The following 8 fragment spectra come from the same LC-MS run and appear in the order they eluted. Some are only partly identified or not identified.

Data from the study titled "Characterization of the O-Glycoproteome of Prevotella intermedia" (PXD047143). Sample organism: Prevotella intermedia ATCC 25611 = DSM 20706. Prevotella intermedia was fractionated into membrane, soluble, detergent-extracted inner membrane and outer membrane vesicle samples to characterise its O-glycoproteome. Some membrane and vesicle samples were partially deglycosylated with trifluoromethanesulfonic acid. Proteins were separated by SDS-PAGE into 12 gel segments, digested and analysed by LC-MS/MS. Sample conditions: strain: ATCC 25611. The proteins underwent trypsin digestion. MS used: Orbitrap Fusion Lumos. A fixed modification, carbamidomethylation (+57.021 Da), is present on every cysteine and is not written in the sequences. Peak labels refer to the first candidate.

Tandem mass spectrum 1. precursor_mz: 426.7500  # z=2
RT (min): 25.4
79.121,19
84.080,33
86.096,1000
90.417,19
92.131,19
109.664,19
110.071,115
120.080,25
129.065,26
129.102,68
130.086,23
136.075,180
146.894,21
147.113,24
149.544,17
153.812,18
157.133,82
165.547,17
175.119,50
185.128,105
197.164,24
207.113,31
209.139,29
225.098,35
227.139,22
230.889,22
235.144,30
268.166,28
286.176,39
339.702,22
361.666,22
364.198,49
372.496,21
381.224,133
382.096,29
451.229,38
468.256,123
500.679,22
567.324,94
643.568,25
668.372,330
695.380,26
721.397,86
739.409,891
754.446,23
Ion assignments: 84.08 is immonium K-NH3, 86.10 is immonium L/I, 110.07 is immonium H, 129.10 is y1-H2O, 130.09 is y1-NH3, 147.11 is y1, 157.13 is a2, 185.13 is b2, 268.17 is b3-H2O, 286.18 is b3, 451.23 is internal-TH[Oxidation]PV, 567.32 is y5, 668.37 is y6, 721.40 is y7-H2O, 739.41 is y7
Peptide candidates:
* IATH[Oxidation]PVAK, long shot, 30%
* IATHP[Oxidation]VAK, long shot, 20%
* another sequence or form, toss-up, 50%
The fragments leave the site open.

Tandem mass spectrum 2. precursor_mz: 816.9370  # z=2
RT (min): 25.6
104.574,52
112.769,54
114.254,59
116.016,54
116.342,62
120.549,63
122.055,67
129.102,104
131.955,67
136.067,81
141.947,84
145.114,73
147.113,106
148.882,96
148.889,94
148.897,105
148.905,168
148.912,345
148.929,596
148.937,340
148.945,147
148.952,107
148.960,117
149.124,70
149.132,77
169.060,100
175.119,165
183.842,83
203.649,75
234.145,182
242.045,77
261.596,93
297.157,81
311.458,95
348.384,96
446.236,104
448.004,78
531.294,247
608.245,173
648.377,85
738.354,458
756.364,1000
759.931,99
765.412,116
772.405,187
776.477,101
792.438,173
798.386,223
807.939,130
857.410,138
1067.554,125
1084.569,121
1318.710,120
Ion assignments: 129.10 is y1-H2O, 147.11 is y1, 234.15 is y2, 297.16 is b3-H2O, 531.29 is y4-H2O, 648.38 is y5, 807.94 is prec-H2O^2, 857.41 is b8, 1067.55 is b10-NH3, 1084.57 is b10, 1318.71 is y11
Peptide candidates:
* DKANTNNVKVW[Oxidation]ISK, toss-up, 40%
* another sequence or form, toss-up, 60%

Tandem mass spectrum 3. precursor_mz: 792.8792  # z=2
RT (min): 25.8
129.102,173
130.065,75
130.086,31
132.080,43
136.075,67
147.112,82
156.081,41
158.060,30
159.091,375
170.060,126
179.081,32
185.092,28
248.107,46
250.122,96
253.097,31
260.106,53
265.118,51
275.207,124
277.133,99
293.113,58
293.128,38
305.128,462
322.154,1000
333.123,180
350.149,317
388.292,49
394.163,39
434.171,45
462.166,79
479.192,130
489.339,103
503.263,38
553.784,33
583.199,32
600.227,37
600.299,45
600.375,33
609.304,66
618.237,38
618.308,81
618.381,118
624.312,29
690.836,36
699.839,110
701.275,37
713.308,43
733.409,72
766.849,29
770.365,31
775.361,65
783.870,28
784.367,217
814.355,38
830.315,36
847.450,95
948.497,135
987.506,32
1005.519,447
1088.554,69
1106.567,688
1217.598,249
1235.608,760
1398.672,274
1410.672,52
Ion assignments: none
Peptide candidates: no confident match

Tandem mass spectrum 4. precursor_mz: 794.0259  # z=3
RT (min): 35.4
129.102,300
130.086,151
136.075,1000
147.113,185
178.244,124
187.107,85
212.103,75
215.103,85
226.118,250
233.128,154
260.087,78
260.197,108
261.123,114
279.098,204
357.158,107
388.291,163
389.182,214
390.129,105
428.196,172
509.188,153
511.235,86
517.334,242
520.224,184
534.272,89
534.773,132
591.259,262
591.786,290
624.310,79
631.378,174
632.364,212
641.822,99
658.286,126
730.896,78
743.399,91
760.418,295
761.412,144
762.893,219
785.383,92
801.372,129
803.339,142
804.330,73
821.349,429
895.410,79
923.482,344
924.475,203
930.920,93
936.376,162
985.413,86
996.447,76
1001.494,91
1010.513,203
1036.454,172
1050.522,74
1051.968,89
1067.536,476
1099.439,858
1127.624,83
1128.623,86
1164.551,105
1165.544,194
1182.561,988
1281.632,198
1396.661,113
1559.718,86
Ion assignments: 129.10 is y1-H2O, 130.09 is y1-NH3, 136.08 is immonium Y, 147.11 is y1, 187.11 is internal-DV-CO, 215.10 is internal-DV, 226.12 is internal-PQ, 233.13 is a2, 260.09 is internal-N[Deamidated]GS, 260.20 is y2, 261.12 is b2, 279.10 is internal-YD, 357.16 is internal-PQM, 388.29 is y3, 389.18 is b3, 428.20 is internal-PQMA, 509.19 is internal-TEYD, 517.33 is y4, 520.22 is b4, 534.27 is y9^2, 591.26 is b5, 591.79 is y10^2, 631.38 is y5, 658.29 is internal-PQMATE, 743.40 is y6-NH3, 760.42 is y6, 803.34 is b7-H2O, 804.33 is b7-NH3, 821.35 is b7, 895.41 is y15^2, 923.48 is y7, 930.92 is y16^2, 996.45 is y17^2, 1010.51 is y8, 1051.97 is y18-NH3^2, 1067.54 is y9, 1099.44 is b9, 1164.55 is y10-H2O, 1165.54 is y10-NH3, 1182.56 is y10, 1281.63 is y11, 1396.66 is y12, 1559.72 is y13
Peptide candidates:
* YPQMATEYDVN[Deamidated]GSYENEKIK, very likely, 95%
Modified residues: deamidation on N11 | Elemental formula: C104H154N24O38S | Precursor mass error: -0.8 ppm | Explained intensity: 80%

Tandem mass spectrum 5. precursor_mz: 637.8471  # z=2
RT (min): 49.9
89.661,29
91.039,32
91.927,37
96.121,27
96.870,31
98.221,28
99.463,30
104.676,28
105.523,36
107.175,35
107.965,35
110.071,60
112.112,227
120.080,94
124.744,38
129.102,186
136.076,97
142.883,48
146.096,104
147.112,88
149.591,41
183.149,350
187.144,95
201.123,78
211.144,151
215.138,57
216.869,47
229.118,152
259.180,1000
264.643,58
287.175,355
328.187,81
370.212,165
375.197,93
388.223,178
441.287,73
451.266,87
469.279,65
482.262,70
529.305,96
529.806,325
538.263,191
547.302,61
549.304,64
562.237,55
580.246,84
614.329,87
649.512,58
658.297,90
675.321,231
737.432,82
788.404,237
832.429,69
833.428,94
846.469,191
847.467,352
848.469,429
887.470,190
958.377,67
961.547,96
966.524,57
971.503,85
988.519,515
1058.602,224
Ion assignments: 110.07 is immonium H, 120.08 is immonium F, 129.10 is y1-H2O, 136.08 is immonium Y, 146.10 is a1, 147.11 is y1, 187.14 is internal-LT-CO, 201.12 is internal-TV, 215.14 is internal-LT, 259.18 is a2, 287.18 is b2, 370.21 is b3-H2O, 375.20 is y3, 388.22 is b3, 451.27 is internal-TVLH, 469.28 is b4-H2O, 538.26 is y4, 658.30 is y5-NH3, 675.32 is y5, 737.43 is b6, 788.40 is y6, 887.47 is y7, 971.50 is y8-NH3, 988.52 is y8
Peptide candidates:
* [Delta:H(2)C(2)]-FLTVLHYNNK, long shot, 35%
* [Delta:H(2)C(2)]-FLTVIHYNNK, long shot, 35%
* another sequence or form, long shot, 30%
Mass alone cannot separate the I and L versions.

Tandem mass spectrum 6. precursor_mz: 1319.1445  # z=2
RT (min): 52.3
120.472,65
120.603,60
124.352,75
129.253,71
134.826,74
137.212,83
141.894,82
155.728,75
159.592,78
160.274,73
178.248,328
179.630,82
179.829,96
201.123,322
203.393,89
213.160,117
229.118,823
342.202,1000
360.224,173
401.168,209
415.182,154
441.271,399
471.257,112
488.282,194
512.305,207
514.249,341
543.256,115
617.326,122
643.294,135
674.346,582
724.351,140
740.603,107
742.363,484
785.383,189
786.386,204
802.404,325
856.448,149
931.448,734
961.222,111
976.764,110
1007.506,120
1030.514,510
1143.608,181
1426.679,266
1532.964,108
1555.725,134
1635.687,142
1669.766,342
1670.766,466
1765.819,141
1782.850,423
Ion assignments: 201.12 is a2, 213.16 is internal-IV, 229.12 is b2, 342.20 is b3, 360.22 is y4, 401.17 is internal-VADD, 415.18 is internal-ADDI, 441.27 is b4, 471.26 is y5-NH3, 488.28 is y5, 512.31 is b5, 617.33 is y6, 674.35 is y7, 724.35 is b7-H2O, 742.36 is b7, 785.38 is y8-NH3, 802.40 is y8, 931.45 is y9, 1030.51 is y10, 1143.61 is y11, 1426.68 is y14, 1555.73 is y15, 1669.77 is y16, 1670.77 is y16 M+1, 1765.82 is y17-NH3, 1782.85 is y17
Peptide candidates:
* DIIVADDIINEN[Ammonia-loss]GEIVEQGEQGGVK, likely, 70%
* another sequence or form, long shot, 30%

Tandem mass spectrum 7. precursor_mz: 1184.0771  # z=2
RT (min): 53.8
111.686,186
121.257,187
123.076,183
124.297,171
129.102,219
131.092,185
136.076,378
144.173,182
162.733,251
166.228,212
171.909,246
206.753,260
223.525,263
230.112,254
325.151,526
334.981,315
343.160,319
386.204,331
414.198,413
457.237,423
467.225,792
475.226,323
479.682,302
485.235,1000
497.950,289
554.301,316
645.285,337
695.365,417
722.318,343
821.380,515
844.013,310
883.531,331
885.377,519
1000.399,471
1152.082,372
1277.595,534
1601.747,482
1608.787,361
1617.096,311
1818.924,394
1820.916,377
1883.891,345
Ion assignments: 129.10 is y1-H2O, 136.08 is immonium Y, 325.15 is b3-H2O, 343.16 is b3, 386.20 is a4, 414.20 is b4, 457.24 is a5, 467.23 is b5-H2O, 485.24 is b5, 695.37 is b7, 722.32 is y6, 821.38 is y7-CH4SO, 885.38 is y7, 1000.40 is y8, 1152.08 is prec-CH4SO^2, 1277.60 is y11-CH4SO, 1601.75 is y13, 1608.79 is y14-CH4SO, 1818.92 is y16-CH4SO
Peptide candidates:
* K[Acetyl]GDAAPIAFIELVDYNENM[Oxidation]AK, long shot, 30%
* [Acetyl]-KGDAAPIAFIELVDYNENM[Oxidation]AK, long shot, 5%
* another sequence or form, likely, 65%
The fragments leave the site open.

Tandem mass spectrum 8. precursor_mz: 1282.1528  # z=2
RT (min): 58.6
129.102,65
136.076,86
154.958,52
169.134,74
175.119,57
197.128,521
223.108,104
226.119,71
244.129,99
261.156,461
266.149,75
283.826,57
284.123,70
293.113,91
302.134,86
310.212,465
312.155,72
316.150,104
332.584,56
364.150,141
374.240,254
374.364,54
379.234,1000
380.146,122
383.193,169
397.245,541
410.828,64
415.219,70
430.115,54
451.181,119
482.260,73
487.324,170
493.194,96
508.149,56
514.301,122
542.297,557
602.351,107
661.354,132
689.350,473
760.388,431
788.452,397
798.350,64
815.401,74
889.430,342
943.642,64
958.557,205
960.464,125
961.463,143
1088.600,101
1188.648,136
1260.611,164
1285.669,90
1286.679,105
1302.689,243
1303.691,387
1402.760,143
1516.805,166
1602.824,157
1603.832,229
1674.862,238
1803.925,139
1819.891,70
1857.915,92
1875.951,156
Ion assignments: 129.10 is y1-H2O, 136.08 is immonium Y, 244.13 is y2-NH3, 261.16 is y2, 284.12 is internal-VSD-H2O, 302.13 is internal-VSD, 316.15 is internal-SDI, 364.15 is internal-YEA, 374.24 is y3, 380.15 is internal-SYE, 415.22 is internal-IVSD, 451.18 is internal-SYEA, 487.32 is y4, 493.19 is internal-YEAE, 602.35 is y5, 788.45 is y7, 958.56 is y9, 960.46 is b9, 961.46 is b9 M+1, 1188.65 is y11, 1260.61 is b12, 1285.67 is y12-NH3, 1286.68 is y12-NH3 M+1, 1302.69 is y12, 1303.69 is y12 M+1, 1602.82 is y15, 1603.83 is y15 M+1
Peptide candidates:
* IGLSYEAEPSNVNTEGIVSDIINK with an M+1 precursor, very likely, 85%
* another sequence or form, long shot, 15%
Modified residues: none | Elemental formula: C111H180N28O41 | Explained intensity: 39%